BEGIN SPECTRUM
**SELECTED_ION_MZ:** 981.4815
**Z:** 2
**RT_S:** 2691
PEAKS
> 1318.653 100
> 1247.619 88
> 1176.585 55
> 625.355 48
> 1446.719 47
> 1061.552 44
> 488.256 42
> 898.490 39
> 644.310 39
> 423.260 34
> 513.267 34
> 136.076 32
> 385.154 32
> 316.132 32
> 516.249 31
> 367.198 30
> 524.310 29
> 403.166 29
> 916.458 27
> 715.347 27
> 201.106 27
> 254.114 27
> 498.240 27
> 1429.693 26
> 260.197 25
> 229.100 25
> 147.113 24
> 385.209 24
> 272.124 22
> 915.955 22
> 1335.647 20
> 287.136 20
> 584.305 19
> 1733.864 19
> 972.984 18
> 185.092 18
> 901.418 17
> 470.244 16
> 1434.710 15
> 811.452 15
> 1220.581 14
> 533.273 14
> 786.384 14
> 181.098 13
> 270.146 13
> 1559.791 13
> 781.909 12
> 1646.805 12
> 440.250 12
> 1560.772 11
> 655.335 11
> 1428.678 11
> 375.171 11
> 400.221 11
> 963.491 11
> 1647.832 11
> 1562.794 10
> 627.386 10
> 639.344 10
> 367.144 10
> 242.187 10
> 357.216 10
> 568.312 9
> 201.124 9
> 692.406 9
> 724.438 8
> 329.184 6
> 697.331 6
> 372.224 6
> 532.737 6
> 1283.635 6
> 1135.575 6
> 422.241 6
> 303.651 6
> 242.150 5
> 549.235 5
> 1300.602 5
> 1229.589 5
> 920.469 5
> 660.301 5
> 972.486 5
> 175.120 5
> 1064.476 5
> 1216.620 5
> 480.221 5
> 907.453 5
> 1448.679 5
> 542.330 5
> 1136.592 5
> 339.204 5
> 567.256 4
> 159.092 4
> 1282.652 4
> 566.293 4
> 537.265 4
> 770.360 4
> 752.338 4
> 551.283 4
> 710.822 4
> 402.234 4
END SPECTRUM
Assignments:
ion	m/z
imm(Y)	136.08
y1	147.11
int(PS)	185.09
a2	201.11
int(SL)	201.12
b2	229.10
int(LQ)	242.15
y2-H2O	242.19
int(PSS-H2O)	254.11
y2	260.20
int(PSS)	272.12
b3	316.13
int(SLQ)	329.18
a4	375.17
b4-H2O	385.15
int(PSSL)	385.21
int(SLQA)	400.22
b4	403.17
y3	423.26
a5	488.26
b5-H2O	498.24
int(PSSLQ)	513.27
b5	516.25
y4	524.31
int(PSSLQA)	584.31
y5	625.36
b6	644.31
b7-H2O	697.33
b7	715.35
b8	786.38
y7	811.45
y8	898.49
b9	901.42
y17-NH3 2+	907.45
y17 2+	915.96
y17 2+ isotope	916.46
p-H2O 2+	972.49
p-NH3 2+	972.98
y9	1061.55
b10	1064.48
y10	1176.59
y11-H2O	1229.59
y11	1247.62
y12	1318.65
y13-NH3	1429.69
y13	1446.72
y14	1559.79
y15	1646.81
y16	1733.86
Interpretation: MPSSLQAADYSSVTTYLK
Confidence: 0.99
Competing matches: none
Modifications: none
Theoretical neutral mass: 1960.9452 Da
Backbone bonds with an ion: 16 of 17
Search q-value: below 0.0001
Residues whose order the peaks leave open: S12-V13

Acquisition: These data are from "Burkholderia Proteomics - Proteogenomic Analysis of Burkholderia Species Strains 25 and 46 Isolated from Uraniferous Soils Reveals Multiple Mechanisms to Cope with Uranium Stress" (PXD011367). The origin of the sample is Burkholderia sp. H5.7(2011). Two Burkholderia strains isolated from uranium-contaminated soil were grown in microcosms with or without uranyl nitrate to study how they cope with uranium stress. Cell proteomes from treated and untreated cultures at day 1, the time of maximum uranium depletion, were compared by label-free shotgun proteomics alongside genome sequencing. Conditions of this sample: strain: SRS-46; genome: SAMN08567954; material: cells; treatment: untreated (no uranium); dose: 0 µM uranium; time: 1 day; medium: 4 M medium with 0.04% yeast extract. Proteins were proteolysed with trypsin. The instrument used was Q Exactive.